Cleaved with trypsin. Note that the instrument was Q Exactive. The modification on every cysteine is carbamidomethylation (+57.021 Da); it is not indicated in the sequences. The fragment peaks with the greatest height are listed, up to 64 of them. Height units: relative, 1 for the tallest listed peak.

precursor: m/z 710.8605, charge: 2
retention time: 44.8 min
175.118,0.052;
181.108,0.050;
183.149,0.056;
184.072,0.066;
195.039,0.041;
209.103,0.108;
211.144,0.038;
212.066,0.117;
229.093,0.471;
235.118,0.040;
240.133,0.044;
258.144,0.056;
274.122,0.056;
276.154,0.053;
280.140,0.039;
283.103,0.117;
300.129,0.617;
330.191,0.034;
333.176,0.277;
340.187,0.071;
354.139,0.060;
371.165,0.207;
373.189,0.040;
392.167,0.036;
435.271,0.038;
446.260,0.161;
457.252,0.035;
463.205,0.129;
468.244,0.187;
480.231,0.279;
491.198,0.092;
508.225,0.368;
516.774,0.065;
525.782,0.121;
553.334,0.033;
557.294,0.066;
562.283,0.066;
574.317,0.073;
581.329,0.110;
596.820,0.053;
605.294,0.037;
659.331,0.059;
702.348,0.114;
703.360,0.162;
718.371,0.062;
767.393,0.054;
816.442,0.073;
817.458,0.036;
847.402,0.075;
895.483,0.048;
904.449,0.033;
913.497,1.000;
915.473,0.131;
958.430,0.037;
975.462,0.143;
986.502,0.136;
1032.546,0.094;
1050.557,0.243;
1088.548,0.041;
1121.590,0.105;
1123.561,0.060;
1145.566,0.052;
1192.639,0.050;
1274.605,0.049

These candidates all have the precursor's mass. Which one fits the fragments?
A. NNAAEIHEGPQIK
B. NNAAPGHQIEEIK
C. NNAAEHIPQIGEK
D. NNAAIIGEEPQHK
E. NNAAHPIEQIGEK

NNAAHPIEQIGEK (E). The b and y ions that match come to 9 for A, 9 for B, 17 for C, 9 for D and 22 for E.

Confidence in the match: 99%
Fragment ions: 276.154: y2+ | 333.176: y3+ | 446.260: y4+ | 574.317: y5+ | 703.360: y6+ | 816.442: y7+ | 913.497: y8+ | 457.252: y8++ | 1050.557: y9+ | 525.782: y9++ | 1121.590: y10+ | 1192.639: y11+ | 596.820: y11++ | 229.093: b2+ | 300.129: b3+ | 371.165: b4+ | 508.225: b5+ | 847.402: b8+ | 975.462: b9+ | 1088.548: b10+ | 1145.566: b11+ | 1274.605: b12+ | 258.144: y2-H2O+ | 557.294: y5-NH3+ | 895.483: y8-H2O+ | 1032.546: y9-H2O+ | 516.774: y9-H2O++ | 212.066: b2-NH3+ | 283.103: b3-NH3+ | 354.139: b4-NH3+ | 491.198: b5-NH3+ | 958.430: b9-NH3+ | 480.231: a5+ | 702.348: prec-NH3++ | 181.108: int AH-CO | 183.149: int PI-CO | 209.103: int AH | 211.144: int PI | 235.118: int HP | 280.140: int AAH | 340.187: int PIE | 468.244: int PIEQ | 581.329: int PIEQI